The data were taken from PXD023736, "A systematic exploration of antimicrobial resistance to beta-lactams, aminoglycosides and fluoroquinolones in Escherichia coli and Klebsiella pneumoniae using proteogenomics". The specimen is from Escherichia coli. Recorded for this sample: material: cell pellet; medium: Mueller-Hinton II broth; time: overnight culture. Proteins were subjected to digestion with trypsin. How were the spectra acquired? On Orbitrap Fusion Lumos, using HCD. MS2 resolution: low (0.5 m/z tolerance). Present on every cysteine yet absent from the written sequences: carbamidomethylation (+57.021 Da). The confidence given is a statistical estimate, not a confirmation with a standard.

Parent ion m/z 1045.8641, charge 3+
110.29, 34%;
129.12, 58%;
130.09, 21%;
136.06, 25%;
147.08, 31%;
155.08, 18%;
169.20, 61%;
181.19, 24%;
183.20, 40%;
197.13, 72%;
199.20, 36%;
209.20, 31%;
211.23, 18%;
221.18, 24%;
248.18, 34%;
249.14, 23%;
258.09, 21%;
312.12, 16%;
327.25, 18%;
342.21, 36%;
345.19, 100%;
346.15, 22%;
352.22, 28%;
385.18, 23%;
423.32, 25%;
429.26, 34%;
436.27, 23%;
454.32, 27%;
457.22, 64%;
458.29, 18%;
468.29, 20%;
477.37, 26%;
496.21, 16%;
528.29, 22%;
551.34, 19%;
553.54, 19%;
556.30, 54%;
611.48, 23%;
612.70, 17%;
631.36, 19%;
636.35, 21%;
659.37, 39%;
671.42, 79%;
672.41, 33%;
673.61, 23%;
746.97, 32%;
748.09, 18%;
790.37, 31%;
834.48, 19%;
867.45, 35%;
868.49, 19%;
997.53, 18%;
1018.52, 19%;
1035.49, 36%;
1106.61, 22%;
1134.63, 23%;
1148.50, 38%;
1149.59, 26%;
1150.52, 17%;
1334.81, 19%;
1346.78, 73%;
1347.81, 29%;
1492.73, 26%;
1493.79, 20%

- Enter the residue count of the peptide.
  Length: 28 residues.

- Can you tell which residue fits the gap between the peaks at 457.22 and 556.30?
  Observed 99.08, residue mass 99.07, matched to valine (V).

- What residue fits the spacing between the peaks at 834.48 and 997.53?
  Difference 163.05, in line with tyrosine (Y) (residue mass 163.06).

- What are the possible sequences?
  TFAHVDPVKEPIPVIPTCHYMMGGIPTK [high, 99%]

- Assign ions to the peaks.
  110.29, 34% [unknown];
129.12, 58% [y1-H2O];
130.09, 21% [unknown];
136.06, 25% [immonium Y];
147.08, 31% [y1];
155.08, 18% [unknown];
169.20, 61% [unknown];
181.19, 24% [unknown];
183.20, 40% [unknown];
197.13, 72% [unknown];
199.20, 36% [unknown];
209.20, 31% [unknown];
211.23, 18% [unknown];
221.18, 24% [a2];
248.18, 34% [y2];
249.14, 23% [unknown];
258.09, 21% [y5^2];
312.12, 16% [unknown];
327.25, 18% [y3-H2O];
342.21, 36% [unknown];
345.19, 100% [y3];
346.15, 22% [unknown];
352.22, 28% [y7^2];
385.18, 23% [b7^2];
423.32, 25% [unknown];
429.26, 34% [a4];
436.27, 23% [unknown];
454.32, 27% [unknown];
457.22, 64% [b4];
458.29, 18% [y4];
468.29, 20% [unknown];
477.37, 26% [unknown];
496.21, 16% [unknown];
528.29, 22% [a5];
551.34, 19% [unknown];
553.54, 19% [unknown];
556.30, 54% [b5];
611.48, 23% [b11^2];
612.70, 17% [unknown];
631.36, 19% [unknown];
636.35, 21% [unknown];
659.37, 39% [unknown];
671.42, 79% [b6 or y18^3];
672.41, 33% [unknown];
673.61, 23% [unknown];
746.97, 32% [y13^2];
748.09, 18% [unknown];
790.37, 31% [y21^3];
834.48, 19% [y8];
867.45, 35% [b8];
868.49, 19% [b8 M+1];
997.53, 18% [y9];
1018.52, 19% [unknown];
1035.49, 36% [unknown];
1106.61, 22% [b10-H2O];
1134.63, 23% [y10];
1148.50, 38% [unknown];
1149.59, 26% [unknown];
1150.52, 17% [unknown];
1334.81, 19% [b12];
1346.78, 73% [unknown];
1347.81, 29% [unknown];
1492.73, 26% [y13];
1493.79, 20% [y13 M+1]

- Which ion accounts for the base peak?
  Peak at m/z 345.19, assigned y3: the last 3 residues (PTK), charge 1+.

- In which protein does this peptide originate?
  Succinate dehydrogenase flavoprotein subunit (sdhA, P0AC43), residues 336 to 363.